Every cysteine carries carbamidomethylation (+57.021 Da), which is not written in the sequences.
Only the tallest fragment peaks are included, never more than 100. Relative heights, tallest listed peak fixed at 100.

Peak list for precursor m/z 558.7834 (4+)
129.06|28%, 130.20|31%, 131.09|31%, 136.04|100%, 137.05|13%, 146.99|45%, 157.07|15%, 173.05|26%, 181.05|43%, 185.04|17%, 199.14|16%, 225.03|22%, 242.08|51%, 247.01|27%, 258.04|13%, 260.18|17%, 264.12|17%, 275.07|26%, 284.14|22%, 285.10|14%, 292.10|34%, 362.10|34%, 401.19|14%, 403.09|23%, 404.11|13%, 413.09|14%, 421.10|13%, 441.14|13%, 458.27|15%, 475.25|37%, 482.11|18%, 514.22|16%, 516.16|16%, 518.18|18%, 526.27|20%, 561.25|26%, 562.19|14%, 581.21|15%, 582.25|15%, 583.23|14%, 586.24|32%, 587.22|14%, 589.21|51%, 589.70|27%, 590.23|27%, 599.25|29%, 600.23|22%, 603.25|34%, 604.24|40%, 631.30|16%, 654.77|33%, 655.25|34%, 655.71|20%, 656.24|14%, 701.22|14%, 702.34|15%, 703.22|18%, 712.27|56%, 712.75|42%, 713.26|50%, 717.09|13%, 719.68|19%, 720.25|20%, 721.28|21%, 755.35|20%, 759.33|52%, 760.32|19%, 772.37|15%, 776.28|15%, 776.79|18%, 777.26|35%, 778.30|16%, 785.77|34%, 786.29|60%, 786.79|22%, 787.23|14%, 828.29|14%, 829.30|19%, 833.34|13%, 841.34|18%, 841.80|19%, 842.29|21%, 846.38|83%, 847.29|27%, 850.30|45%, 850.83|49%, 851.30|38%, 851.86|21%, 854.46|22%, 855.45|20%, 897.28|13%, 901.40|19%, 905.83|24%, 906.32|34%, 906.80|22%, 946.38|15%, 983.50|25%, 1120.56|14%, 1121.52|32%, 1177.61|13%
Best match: IQYQEFDMGHEVRPEILK (confidence 0.99)
Modifications: none
Chemical formula: C100H154N26O30S
Theoretical neutral mass: 2231.1045 Da
Error: +0.0 ppm
Bond coverage: 13 of 17
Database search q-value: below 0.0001
Protein match: Phospholipase/Carboxylesterase (Tery_2641, Q111I8)
Measured neutral mass: 2231.104 Da
Peaks accounted for:
129.06 → y1-H2O
136.04 → Imm-Y
146.99 → y1
242.08 → b2
260.18 → y2
475.25 → y12³⁺
589.21 → y10²⁺
599.25 → y5
655.25 → y11²⁺
712.27 → y12²⁺
755.35 → y6
786.29 → y13²⁺
850.83 → y14²⁺
854.46 → y7
983.50 → y8
1120.56 → y9
1177.61 → y10

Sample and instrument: Organism of origin: Trichodesmium erythraeum IMS101. Experimental condition: strain: IMS101. Enzyme used for proteolysis: trypsin. Analysis was carried out on Orbitrap Fusion. Fragments were measured at unit resolution, so match them within 0.5 m/z.